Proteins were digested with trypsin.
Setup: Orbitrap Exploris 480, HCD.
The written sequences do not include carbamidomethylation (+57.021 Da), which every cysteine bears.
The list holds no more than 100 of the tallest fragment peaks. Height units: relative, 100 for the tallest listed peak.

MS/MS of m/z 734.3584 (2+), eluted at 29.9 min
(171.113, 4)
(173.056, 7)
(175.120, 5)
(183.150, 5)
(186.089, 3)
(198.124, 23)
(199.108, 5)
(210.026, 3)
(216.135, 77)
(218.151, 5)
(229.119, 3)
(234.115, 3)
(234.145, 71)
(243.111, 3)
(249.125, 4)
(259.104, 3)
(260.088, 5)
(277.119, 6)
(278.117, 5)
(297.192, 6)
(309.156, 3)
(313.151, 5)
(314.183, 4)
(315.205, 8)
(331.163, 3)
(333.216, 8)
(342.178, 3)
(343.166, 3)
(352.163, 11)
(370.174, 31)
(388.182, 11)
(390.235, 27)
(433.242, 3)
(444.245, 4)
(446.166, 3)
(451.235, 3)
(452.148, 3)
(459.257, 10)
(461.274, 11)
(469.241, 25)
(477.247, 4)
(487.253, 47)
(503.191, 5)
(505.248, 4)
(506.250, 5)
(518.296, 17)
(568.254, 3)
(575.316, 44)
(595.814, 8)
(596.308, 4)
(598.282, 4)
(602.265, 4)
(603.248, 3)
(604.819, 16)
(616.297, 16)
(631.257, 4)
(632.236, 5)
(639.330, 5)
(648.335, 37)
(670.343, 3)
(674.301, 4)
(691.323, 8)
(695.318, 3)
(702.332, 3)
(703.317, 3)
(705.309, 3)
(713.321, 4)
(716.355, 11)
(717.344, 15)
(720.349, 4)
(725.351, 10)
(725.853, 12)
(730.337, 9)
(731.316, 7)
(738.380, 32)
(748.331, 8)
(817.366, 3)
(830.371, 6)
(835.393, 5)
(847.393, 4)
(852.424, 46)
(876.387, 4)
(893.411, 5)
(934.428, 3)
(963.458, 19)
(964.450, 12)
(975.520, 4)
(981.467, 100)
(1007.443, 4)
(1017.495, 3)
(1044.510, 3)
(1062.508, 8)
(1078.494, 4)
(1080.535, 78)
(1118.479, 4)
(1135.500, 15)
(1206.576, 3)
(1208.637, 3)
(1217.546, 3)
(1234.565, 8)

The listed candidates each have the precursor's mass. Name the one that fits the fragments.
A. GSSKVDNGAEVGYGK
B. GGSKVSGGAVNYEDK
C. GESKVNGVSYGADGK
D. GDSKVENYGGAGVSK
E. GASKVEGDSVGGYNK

D

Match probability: 99%
What each peak is:
  981.467 y10+
  1080.535 y11+
  216.135 y2-H2O+
  234.145 y2+
  487.253 b5+
  852.424 y9+
  575.316 y7+
  648.335 y13++
  738.380 y8+
  370.174 b4-H2O+
  390.235 y4+
  469.241 b5-H2O+
  963.458 y10-H2O+
  518.296 y6+
  616.297 b6+
  604.819 y12++
  1135.500 b12+
  725.853 prec-NH3++
  964.450 y10-NH3+
  388.182 b4+
  461.274 y5+
  725.351 prec-H2O++
  459.257 a5+
  730.337 b7+
  1234.565 b13+
  315.205 y3-H2O+
  333.216 y3+
  595.814 y12-H2O++
  173.056 b2+
  893.411 b8+
  313.151 internal-DSK-H2O
  835.393 y9-NH3+
  278.117 internal-NY
  260.088 b3+
  639.330 y13-H2O++
  1007.443 b10+
  444.245 y5-NH3+
  598.282 b6-H2O+
  596.308 y12-NH3++
  876.387 b8-NH3+
  1118.479 b12-NH3+
  1078.494 b11+
  713.321 b7-NH3+
  1206.576 a13+
  331.163 internal-DSK
  186.089 internal-GGA
  1208.637 y12+
  1217.546 b13-NH3+
  243.111 internal-GGAG
  229.119 internal-VE
  568.254 b12++